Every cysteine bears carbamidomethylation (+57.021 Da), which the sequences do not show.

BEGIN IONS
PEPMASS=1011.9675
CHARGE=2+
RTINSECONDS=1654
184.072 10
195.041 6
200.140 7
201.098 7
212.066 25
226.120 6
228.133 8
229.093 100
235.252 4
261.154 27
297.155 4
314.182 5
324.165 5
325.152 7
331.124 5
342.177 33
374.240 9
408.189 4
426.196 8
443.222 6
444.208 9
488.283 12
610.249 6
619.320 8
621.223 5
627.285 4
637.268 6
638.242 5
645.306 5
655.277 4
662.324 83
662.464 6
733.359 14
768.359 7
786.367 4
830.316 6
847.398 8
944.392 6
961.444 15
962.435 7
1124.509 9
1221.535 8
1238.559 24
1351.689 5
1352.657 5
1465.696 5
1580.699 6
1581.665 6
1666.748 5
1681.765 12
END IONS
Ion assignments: {"261.154": "y2", "374.240": "y3", "488.283": "y4", "619.320": "y5", "733.359": "y6", "847.398": "y7", "961.444": "y8", "1124.509": "y9", "1238.559": "y10", "1465.696": "y12", "1580.699": "y13", "1681.765": "y14", "229.093": "b2", "342.177": "b3", "443.222": "b4", "1221.535": "y10-NH3", "212.066": "b2-NH3", "324.165": "b3-H2O", "325.152": "b3-NH3", "426.196": "b4-NH3", "655.277": "b6-NH3", "768.359": "b7-NH3", "201.098": "a2", "314.182": "a3", "200.140": "internal NI-CO", "228.133": "internal NI", "331.124": "internal TDN", "444.208": "internal NITD", "962.435": "y8 13C"}
Shortlist: {"NNITDNLNYNNNMNINK": "very high, 99%"}
PTMs: none | Monoisotopic mass: 2021.9225 Da | Error: -1.0 ppm | Matched intensity: 68% | Bond coverage: 13 of 16 | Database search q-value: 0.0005 | Neutral mass: 2021.920 Da

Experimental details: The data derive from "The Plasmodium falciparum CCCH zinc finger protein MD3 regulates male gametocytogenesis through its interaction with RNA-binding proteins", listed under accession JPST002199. The study asks how the CCCH zinc finger protein MD3 controls male gametocyte development in Plasmodium falciparum. Proximity labelling (BioID) of MD3 in gametocytes, followed by mass spectrometry of the biotinylated proteins, was used to map its interaction network. Recorded for this sample: organism: Plasmodium falciparum. Protein cleavage by trypsin. Ions fragmented via HCD.